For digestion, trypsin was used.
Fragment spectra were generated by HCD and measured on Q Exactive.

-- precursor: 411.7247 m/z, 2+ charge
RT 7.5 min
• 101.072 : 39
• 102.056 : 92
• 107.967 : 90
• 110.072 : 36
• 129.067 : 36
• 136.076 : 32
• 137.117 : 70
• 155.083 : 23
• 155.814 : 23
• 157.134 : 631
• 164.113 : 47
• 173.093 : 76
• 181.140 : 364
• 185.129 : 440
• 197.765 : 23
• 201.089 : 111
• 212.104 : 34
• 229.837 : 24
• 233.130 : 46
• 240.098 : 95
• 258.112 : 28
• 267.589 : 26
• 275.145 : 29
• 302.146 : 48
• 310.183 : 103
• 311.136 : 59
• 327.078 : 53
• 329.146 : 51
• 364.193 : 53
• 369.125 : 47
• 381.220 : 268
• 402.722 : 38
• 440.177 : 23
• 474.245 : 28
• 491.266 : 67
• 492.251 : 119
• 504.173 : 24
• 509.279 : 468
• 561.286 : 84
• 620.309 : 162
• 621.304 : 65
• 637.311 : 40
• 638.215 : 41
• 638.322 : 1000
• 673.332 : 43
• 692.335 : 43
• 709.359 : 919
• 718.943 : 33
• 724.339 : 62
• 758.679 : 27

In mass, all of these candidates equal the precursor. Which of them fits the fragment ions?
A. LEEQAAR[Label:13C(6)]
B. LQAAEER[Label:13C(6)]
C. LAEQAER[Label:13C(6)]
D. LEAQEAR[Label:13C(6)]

C, namely LAEQAER[Label:13C(6)]. Number of matched b and y ions: 2 for A, 3 for B, 7 for C and 4 for D.

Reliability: very strong
Ions assigned: y1 at 181.140 | y2 at 310.183 | y3 at 381.220 | y4 at 509.279 | y5 at 638.322 | y6 at 709.359 | b2 at 185.129 | y1-NH3 at 164.113 | y3-NH3 at 364.193 | y4-H2O at 491.266 | y4-NH3 at 492.251 | y5-H2O at 620.309 | y6-NH3 at 692.335 | a2 at 157.134 | parent-H2O(2+) at 402.722 | internal-AE-CO at 173.093 | internal-AE at 201.089 | internal-AEQ-H2O at 311.136 | internal-AEQ at 329.146 | Q immonium at 101.072 | E immonium at 102.056